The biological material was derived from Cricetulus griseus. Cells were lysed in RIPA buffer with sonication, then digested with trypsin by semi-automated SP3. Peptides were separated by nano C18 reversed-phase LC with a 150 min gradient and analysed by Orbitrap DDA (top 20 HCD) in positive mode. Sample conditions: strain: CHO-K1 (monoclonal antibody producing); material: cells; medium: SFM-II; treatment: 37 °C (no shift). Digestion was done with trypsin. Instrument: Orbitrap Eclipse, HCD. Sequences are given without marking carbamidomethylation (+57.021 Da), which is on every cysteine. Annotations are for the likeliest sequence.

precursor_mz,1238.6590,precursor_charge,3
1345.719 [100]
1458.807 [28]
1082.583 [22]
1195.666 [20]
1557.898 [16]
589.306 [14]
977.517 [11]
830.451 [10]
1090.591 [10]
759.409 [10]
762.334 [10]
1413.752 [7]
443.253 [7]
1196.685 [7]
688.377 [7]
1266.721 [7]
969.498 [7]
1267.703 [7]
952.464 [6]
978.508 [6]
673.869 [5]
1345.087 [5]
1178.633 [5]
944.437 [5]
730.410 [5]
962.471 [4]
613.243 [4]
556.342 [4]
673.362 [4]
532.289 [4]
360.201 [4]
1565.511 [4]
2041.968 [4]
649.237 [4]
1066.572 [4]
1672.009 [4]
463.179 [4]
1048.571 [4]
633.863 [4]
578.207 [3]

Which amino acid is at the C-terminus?
R, arginine.

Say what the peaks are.
y3+ = 360.201 | b4+ = 443.253 | internal-AFED = 463.179 | y5+ = 532.289 | b5+ = 556.342 | y6+ = 589.306 | y14++ = 673.362 | y14++ iso1 = 673.869 | y7+ = 688.377 | y8+ = 759.409 | y9+ = 830.451 | b10-NH3+ = 952.464 | b10+ = 969.498 | y10+ = 977.517 | b11+ = 1082.583 | y11+ = 1090.591 | b12-NH3+ = 1178.633 | b12+ = 1195.666 | b13+ = 1266.721 | y14+ = 1345.719 | b14+ = 1413.752 | y15+ = 1458.807 | y16+ = 1557.898

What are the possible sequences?
SLLELGGNNAIIAFEDADLSLVLPSALFAAVGTAGQR (prob. 99%)

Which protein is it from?
Alpha-aminoadipic semialdehyde dehydrogenase (Aldh7a1, A0A8C2QGC7), residues 293 to 329; it is shared, with other genes numbering 5.

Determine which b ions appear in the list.
b4, b5, b10, b11, b12, b13 and b14.